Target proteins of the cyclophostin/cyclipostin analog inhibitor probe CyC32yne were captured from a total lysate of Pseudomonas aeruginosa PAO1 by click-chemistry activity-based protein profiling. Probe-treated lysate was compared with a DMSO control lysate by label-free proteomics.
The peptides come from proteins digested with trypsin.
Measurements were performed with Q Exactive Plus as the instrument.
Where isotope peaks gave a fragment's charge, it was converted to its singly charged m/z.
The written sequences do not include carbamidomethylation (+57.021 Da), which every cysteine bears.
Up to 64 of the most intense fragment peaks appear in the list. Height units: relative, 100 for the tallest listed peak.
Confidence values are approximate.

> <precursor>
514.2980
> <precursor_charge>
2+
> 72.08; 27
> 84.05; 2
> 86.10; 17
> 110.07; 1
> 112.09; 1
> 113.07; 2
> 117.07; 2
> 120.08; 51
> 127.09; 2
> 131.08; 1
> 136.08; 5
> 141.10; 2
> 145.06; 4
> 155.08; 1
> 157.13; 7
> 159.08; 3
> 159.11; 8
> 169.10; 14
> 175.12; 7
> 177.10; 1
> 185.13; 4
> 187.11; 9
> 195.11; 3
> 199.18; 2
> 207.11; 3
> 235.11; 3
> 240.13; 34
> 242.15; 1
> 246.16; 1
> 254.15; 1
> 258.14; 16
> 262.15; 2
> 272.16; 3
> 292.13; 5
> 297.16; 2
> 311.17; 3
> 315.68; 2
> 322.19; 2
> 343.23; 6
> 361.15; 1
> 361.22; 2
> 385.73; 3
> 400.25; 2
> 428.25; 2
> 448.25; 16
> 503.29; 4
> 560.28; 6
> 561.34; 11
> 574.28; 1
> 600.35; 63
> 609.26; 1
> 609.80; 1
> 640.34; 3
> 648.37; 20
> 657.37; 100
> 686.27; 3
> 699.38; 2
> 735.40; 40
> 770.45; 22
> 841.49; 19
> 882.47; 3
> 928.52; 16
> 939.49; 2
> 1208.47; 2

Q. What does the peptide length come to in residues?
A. A total of 11 residues.

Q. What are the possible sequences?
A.
- VSALGPGGLTR: 99%

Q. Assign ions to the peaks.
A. [(72.08, "V immonium"), (86.10, "L/I immonium"), (112.09, "R-NH3 immonium"), (127.09, "int(GP-CO)"), (131.08, "int(SA-CO)"), (155.08, "int(GP)"), (157.13, "int(AL-CO)"), (159.08, "int(SA)"), (159.11, "a2+"), (169.10, "b2-H2O+"), (175.12, "y1+"), (185.13, "int(AL)"), (187.11, "b2+"), (240.13, "b3-H2O+"), (242.15, "int(ALG)"), (254.15, "int(SAL-H2O)"), (258.14, "b3+"), (272.16, "int(SAL)"), (385.73, "y8++"), (400.25, "a5+"), (428.25, "b5+"), (503.29, "y5+"), (600.35, "y6+"), (640.34, "y7-NH3+"), (657.37, "y7+"), (770.45, "y8+"), (841.49, "y9+"), (928.52, "y10+")]

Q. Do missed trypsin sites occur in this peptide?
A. No, none.

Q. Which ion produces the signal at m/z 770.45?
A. The peak at m/z 770.45 comes from y8+, that is, the last 8 residues (LGPGGLTR), charge 1+.

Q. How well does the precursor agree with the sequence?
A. The calculated m/z comes out at 514.2984, for an error of -0.7 ppm.